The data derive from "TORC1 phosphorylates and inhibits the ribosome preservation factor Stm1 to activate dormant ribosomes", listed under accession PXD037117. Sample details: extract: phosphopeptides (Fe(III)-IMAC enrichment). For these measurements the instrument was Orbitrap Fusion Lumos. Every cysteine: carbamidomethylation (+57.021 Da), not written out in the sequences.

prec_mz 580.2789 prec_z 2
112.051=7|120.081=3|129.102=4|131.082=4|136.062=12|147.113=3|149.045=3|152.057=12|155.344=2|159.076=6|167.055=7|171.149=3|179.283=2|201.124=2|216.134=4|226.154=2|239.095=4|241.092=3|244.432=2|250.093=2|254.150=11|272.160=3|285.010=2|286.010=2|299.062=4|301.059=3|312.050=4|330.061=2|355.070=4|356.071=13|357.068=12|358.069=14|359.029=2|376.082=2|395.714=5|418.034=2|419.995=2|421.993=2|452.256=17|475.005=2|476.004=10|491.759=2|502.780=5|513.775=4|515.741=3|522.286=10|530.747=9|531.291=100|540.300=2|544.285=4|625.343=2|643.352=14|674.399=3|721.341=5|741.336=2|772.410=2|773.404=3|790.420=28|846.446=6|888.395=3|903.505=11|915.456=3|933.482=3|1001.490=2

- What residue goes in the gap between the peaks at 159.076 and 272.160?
  A gap of 113.084 fits leucine or isoleucine (L/I), residue mass 113.084.

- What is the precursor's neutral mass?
  Neutral mass = 2 × (m/z − 1.00728) = 1158.543 Da.

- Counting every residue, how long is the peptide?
  10 amino acid residues.

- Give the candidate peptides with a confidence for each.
  GTLFVRGDS[Phospho]K, probability 99%

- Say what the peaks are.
  y1 (147.113), y7 (888.395), y8 (1001.490), b2 (159.076), b3 (272.160), b6 (674.399), b8 (846.446), y1-H2O (129.102), y2-H3PO4 (216.134), y5-H3PO4 (544.285), y6-H3PO4 (643.352), y7-H3PO4 (790.420), y7-H3PO4^2 (395.714), y8-H3PO4 (903.505), y8-H3PO4^2 (452.256), y9-H3PO4^2 (502.780), b3-H2O (254.150), a2 (131.082), precursor-H3PO4^2 (531.291), F immonium (120.081)

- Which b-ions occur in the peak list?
  b2, b3, b6 and b8.

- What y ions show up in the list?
  y1, y7 and y8.

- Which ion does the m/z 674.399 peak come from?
  The ion observed at m/z 674.399 is b6. It represents the first 6 residues (GTLFVR), charge 1+.